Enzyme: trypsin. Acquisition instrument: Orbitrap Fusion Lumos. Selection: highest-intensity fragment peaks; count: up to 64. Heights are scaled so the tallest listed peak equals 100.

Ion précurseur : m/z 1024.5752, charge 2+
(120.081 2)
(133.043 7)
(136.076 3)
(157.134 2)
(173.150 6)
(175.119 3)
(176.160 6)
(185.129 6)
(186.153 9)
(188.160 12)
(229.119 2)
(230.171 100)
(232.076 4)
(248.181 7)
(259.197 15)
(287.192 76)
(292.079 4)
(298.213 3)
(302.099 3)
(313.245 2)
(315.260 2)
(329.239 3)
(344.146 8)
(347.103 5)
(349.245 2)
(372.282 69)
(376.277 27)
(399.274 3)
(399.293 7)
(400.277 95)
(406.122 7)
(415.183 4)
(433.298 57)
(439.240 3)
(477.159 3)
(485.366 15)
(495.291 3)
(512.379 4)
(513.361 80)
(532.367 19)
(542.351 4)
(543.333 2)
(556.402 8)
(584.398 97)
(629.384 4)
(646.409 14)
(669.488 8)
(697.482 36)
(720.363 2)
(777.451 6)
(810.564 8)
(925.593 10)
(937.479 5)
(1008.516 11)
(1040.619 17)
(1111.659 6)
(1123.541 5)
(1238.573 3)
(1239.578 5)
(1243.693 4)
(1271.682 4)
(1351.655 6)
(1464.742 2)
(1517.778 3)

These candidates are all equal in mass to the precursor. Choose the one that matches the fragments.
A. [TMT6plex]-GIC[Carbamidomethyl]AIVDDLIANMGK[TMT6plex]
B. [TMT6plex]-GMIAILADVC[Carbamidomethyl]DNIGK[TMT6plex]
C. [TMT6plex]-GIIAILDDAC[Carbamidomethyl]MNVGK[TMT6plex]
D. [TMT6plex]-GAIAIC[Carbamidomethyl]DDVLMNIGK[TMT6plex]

(C)
Ion matches (b and y): 4 for A, 3 for B, 21 for C and 4 for D.

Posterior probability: 0.99
Assignments: 133.043 = imm. C(cam), 157.134 = int(IA-CO), 185.129 = int(IA), 229.119 = int(LD), 230.171 = cleaved tag, 232.076 = int(AC[Carbamidomethyl]), 259.197 = a1, 287.192 = b1, 292.079 = int(C[Carbamidomethyl]M), 298.213 = int(IIA), 302.099 = int(DDA), 344.146 = int(LDD), 347.103 = int(DAC[Carbamidomethyl]), 372.282 = a2, 376.277 = y1, 400.277 = b2, 406.122 = int(C[Carbamidomethyl]MN), 415.183 = int(LDDA), 433.298 = y2, 477.159 = int(AC[Carbamidomethyl]MN), 485.366 = a3, 513.361 = b3, 532.367 = y3, 556.402 = a4, 584.398 = b4, 629.384 = y4-NH3, 646.409 = y4, 669.488 = a5, 697.482 = b5, 777.451 = y5, 810.564 = b6, 925.593 = b7, 937.479 = y6, 1008.516 = y7, 1040.619 = b8, 1111.659 = b9, 1123.541 = y8, 1238.573 = y9, 1239.578 = y9 isotope, 1243.693 = a10, 1271.682 = b10, 1351.655 = y10, 1464.742 = y11, 1517.778 = y12-H2O